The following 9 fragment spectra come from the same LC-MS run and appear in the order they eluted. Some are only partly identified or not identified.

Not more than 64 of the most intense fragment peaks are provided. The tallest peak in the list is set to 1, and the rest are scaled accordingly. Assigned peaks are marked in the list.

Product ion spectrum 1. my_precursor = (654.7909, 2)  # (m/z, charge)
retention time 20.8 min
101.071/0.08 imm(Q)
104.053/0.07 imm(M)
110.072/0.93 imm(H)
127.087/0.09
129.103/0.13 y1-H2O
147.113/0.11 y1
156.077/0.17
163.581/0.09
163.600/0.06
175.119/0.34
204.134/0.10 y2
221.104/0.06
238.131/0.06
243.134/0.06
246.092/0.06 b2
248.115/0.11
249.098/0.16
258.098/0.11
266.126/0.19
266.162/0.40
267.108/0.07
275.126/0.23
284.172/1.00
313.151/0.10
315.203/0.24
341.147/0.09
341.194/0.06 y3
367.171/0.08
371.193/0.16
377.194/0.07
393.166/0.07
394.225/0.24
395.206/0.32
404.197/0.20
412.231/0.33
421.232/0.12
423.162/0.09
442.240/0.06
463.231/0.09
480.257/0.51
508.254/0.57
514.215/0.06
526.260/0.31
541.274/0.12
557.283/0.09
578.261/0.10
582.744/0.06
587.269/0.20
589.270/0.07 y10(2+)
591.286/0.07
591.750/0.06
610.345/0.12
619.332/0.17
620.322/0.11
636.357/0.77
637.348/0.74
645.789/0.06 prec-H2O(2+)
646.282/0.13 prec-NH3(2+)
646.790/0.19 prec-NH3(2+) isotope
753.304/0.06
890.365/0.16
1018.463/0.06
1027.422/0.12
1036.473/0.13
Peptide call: MNEDHVQNHGK, probability 90%
PTMs: none; Molecular formula: C52H81N19O19S; Precursor error: -0.3 ppm; Backbone bonds with an ion: 5 of 10; Protein match: Serine/threonine-protein kinase RIO3 (RIOK3, A0A8V0XND6)

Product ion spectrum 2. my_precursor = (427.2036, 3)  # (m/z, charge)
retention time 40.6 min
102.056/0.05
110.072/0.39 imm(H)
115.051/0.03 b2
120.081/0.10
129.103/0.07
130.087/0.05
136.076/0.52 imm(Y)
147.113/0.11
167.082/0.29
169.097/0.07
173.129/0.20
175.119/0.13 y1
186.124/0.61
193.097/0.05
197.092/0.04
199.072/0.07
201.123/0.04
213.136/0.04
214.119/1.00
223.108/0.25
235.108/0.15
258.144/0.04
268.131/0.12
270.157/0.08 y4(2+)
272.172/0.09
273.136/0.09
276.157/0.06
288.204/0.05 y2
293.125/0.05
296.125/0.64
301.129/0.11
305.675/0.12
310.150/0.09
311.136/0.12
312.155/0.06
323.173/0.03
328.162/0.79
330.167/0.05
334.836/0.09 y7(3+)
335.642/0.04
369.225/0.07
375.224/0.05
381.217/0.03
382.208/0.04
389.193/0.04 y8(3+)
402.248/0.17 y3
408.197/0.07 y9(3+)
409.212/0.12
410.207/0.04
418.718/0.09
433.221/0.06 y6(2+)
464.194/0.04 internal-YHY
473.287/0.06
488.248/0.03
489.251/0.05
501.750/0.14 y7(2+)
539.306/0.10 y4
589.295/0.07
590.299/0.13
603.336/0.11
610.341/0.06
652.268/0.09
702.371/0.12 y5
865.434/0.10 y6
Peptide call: GGYHYYHNLR, probability 99%
PTMs: none; Molecular formula: C59H78N18O15; Precursor error: -0.3 ppm; Backbone bonds with an ion: 9 of 9; Protein match: IQ motif containing GTPase activating protein 3 (IQGAP1, A0A8V0WZC4)

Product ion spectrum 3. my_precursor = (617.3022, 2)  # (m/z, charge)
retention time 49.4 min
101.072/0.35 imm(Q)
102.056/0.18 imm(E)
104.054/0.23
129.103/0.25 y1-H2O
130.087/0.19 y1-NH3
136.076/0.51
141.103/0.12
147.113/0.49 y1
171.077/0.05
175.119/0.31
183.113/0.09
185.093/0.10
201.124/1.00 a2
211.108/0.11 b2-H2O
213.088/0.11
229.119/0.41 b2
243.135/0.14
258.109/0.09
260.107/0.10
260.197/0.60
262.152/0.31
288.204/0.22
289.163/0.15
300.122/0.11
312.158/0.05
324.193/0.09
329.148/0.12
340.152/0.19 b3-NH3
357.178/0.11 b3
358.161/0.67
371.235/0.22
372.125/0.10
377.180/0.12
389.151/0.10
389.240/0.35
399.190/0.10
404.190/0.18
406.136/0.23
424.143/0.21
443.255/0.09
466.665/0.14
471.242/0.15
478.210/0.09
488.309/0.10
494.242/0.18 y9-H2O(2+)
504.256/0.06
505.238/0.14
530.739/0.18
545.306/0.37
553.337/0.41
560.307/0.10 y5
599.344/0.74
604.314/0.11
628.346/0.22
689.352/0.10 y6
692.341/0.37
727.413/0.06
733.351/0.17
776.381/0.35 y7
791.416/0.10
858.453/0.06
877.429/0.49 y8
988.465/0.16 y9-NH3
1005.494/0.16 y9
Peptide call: DLQTSEQDAVK, probability 99%
PTMs: none; Molecular formula: C50H84N14O22; Precursor error: +1.1 ppm; Backbone bonds with an ion: 6 of 10; Protein match: peptidylprolyl isomerase (NKTR, A0A8V1AED8)

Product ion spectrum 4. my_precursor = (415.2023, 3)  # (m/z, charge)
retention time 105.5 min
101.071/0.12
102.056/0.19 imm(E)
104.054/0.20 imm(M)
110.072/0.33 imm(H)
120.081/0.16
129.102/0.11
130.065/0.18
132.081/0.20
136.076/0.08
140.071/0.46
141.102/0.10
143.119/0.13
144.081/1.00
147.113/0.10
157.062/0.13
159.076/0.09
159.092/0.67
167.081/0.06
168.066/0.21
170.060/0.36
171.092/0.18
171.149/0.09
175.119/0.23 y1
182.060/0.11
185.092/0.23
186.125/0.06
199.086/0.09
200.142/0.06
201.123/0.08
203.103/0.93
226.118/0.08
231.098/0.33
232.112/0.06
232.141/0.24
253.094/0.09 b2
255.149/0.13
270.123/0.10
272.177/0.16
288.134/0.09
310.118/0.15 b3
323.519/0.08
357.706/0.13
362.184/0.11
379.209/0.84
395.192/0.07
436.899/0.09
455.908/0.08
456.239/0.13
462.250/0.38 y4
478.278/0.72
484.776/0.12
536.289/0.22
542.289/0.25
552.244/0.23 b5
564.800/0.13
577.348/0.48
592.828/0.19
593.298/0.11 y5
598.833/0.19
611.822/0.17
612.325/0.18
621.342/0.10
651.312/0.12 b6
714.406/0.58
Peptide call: DHGLEVMGMVR, probability 90%
PTMs: none; Molecular formula: C51H86N16O16S2; Precursor error: +0.1 ppm; Backbone bonds with an ion: 6 of 10; Protein match: Tudor-interacting repair regulator protein (NUDT16L1, Q9IAY5)

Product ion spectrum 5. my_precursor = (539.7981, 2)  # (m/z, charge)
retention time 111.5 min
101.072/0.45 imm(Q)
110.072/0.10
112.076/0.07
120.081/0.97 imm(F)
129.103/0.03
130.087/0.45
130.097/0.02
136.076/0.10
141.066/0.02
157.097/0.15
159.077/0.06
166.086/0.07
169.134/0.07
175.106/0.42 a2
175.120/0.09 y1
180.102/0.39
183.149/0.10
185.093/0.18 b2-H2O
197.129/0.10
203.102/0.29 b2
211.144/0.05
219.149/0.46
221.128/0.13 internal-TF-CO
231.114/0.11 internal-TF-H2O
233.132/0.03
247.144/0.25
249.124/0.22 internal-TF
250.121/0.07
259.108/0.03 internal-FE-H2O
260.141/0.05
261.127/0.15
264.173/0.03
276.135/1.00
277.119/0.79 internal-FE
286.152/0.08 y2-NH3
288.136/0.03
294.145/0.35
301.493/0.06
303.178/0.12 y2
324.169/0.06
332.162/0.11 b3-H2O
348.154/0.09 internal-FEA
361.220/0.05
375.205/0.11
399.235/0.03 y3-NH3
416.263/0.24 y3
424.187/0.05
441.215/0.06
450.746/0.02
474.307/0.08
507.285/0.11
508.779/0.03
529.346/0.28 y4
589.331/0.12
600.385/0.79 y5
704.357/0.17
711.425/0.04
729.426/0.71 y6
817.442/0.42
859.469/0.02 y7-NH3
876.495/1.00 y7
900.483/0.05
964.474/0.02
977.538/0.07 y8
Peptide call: TTFEALIQR, probability 99%
PTMs: none; Molecular formula: C48H79N13O15; Precursor error: -0.2 ppm; Backbone bonds with an ion: 8 of 8; Protein match: Protein transport protein Sec31A (SEC31A, Q5F3X8)
Likely also present: LM(+15.99)LDDIVSR (2+), giving b2 = 261.127, y3 = 361.220, y4 = 474.307, y5 = 589.331, y6 = 704.357, y7 = 817.442, y8 = 964.474

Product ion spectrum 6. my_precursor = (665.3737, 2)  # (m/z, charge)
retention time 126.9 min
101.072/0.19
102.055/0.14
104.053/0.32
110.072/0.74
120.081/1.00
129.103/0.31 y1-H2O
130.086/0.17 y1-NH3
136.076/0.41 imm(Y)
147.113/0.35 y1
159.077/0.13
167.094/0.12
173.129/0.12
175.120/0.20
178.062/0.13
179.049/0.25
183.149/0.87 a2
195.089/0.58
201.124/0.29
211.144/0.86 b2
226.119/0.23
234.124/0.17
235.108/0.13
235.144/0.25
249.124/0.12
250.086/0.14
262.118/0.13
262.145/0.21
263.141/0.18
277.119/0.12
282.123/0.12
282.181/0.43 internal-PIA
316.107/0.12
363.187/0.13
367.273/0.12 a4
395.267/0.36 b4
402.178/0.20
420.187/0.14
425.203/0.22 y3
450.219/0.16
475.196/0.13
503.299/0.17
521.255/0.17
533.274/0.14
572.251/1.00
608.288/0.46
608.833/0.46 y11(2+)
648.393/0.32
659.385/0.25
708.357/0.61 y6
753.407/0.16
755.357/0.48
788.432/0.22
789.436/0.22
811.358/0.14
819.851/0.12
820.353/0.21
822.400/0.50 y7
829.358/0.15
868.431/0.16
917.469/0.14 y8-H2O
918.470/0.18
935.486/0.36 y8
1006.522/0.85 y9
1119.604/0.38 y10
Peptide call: LPIAINPSVYDK, probability 99%
PTMs: none; Molecular formula: C62H100N14O18; Precursor error: -0.9 ppm; Backbone bonds with an ion: 8 of 11
Likely also present: GHSGAVMELHYNTDGSMLFSASTDK (4+), giving b2 = 195.089, b3 = 282.123, y3 = 363.187, y4 = 450.219, y5 = 521.255, y6 = 608.288, y7 = 755.357

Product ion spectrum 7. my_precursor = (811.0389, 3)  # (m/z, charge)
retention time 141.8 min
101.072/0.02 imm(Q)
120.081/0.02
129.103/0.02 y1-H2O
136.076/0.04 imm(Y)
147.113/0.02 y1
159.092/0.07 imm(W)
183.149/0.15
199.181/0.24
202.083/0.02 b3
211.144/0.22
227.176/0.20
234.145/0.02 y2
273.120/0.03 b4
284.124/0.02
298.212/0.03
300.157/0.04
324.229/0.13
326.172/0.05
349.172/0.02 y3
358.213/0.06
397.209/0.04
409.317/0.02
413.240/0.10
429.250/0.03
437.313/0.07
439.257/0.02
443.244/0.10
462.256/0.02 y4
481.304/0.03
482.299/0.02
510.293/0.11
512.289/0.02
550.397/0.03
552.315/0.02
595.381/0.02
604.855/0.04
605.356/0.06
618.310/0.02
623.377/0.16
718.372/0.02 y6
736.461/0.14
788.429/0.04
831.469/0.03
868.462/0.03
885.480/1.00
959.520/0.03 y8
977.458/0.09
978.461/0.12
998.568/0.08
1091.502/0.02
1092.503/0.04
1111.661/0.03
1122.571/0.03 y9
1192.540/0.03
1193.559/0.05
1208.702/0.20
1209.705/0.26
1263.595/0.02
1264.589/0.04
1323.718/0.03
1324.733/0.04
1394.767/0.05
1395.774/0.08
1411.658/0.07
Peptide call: SGGAVC(+57.02)SSGMTQWYQLQQLDSK, probability 90%
PTMs: carbamidomethylation on C6; Molecular formula: C102H159N29O36S2; Precursor error: +0.2 ppm; Backbone bonds with an ion: 9 of 21; Protein match: Signal transducer and activator of transcription (STAT1, A0A8V0YP10)
Likely also present: IIADPLLPPQSSTLR (2+), giving b2 = 227.176, b3 = 298.212, b4 = 413.240, b5 = 510.293, b6 = 623.377, b7 = 736.461, y7 = 788.429, y8 = 885.480, y9 = 998.568, y11 = 1208.702, y13 = 1394.767

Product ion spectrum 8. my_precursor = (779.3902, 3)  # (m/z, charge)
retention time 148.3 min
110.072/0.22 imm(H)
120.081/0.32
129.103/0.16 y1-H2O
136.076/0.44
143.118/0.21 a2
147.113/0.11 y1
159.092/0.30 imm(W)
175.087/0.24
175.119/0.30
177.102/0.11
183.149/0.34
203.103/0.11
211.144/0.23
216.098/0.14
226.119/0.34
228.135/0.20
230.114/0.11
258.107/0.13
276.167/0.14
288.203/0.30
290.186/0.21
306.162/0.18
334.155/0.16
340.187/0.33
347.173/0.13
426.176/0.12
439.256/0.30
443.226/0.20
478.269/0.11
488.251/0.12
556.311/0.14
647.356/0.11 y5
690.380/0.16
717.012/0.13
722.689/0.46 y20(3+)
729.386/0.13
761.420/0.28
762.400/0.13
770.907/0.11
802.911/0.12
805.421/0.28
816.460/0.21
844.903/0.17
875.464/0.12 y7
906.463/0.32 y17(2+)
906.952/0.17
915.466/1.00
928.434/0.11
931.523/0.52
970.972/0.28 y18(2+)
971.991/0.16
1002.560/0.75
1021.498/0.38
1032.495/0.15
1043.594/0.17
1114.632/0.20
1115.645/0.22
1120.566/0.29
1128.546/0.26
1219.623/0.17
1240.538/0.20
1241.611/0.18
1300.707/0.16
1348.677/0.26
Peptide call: GLPQEGTVEGHADAVLDLSWNK, probability 60%; else something else, probability 40%
Likely also present: EQWANLEQLSAIR (2+), giving y1 = 175.119, b2 = 258.107, y2 = 288.203, y7 = 816.460, y9 = 1043.594, y10 = 1114.632, y11 = 1300.707

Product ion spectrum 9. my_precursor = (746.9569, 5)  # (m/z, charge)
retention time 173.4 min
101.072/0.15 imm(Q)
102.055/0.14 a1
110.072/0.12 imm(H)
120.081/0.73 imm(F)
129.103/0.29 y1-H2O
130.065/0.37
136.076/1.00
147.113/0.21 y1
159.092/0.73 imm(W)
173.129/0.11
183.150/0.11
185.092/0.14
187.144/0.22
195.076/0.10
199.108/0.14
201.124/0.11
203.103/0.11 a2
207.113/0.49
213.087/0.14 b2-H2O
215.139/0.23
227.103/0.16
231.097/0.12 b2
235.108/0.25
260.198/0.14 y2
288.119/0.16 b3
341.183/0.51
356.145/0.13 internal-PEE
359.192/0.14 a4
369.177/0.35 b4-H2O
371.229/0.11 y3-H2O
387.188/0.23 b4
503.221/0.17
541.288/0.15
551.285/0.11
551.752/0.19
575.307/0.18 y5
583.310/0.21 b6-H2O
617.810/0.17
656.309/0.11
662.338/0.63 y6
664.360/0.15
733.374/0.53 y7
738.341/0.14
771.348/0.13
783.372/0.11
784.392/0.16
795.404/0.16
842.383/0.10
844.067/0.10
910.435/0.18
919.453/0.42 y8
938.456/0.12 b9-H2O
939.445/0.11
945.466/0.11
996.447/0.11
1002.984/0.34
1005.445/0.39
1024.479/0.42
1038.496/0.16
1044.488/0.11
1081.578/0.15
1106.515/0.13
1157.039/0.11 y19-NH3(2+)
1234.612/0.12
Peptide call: ETGVITPEEFVAAGDHLVHHC(+57.02)PTWQWASGEELK, probability 90%
PTMs: carbamidomethylation on C21; Molecular formula: C167H244N44O52S; Precursor error: -1.1 ppm; Backbone bonds with an ion: 9 of 32; Protein match: Ubiquitin-like-conjugating enzyme ATG3 (ATG3, A0A8V0XSJ9)

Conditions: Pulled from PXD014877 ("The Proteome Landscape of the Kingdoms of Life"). Experimental condition: organism: Gallus gallus; fraction: high-pH fraction 7. For digestion, trypsin was used. Note that the data were acquired on Q Exactive with HCD fragmentation.